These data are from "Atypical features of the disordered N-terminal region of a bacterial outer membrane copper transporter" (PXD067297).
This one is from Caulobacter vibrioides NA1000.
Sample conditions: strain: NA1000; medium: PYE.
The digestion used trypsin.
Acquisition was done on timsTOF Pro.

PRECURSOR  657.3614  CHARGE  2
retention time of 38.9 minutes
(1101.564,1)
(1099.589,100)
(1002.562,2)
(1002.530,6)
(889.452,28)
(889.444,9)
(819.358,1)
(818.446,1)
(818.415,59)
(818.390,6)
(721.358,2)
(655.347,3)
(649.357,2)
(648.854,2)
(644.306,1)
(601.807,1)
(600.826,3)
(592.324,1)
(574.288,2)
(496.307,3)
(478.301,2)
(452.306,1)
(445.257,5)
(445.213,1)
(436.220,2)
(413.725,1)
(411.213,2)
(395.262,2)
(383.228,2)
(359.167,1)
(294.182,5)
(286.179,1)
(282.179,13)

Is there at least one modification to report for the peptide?
No, none.

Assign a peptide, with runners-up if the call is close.
ITPLAPFEAQAR, probability 99%

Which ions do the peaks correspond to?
{"int(PLA)": 282.179, "b3-H2O+": 294.182, "int(TPLA)": 383.228, "y8-H2O++": 436.220, "y4+": 445.257, "b5-H2O+": 478.301, "b5+": 496.307, "y5+": 574.288, "y11++": 600.826, "int(PFEAQA)": 644.306, "prec-NH3++": 648.854, "prec-NH3++ 13C": 649.357, "int(PLAPFE)": 655.347, "y6+": 721.358, "y7+": 818.415, "y8+": 889.452, "y9+": 1002.530, "y10+": 1099.589}

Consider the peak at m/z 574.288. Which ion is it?
It is y5+ at m/z 574.288: the last 5 residues (EAQAR), charge 1+.

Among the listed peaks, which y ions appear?
y4, y5, y6, y7, y8, y9, y10 and y11.

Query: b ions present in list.
b5.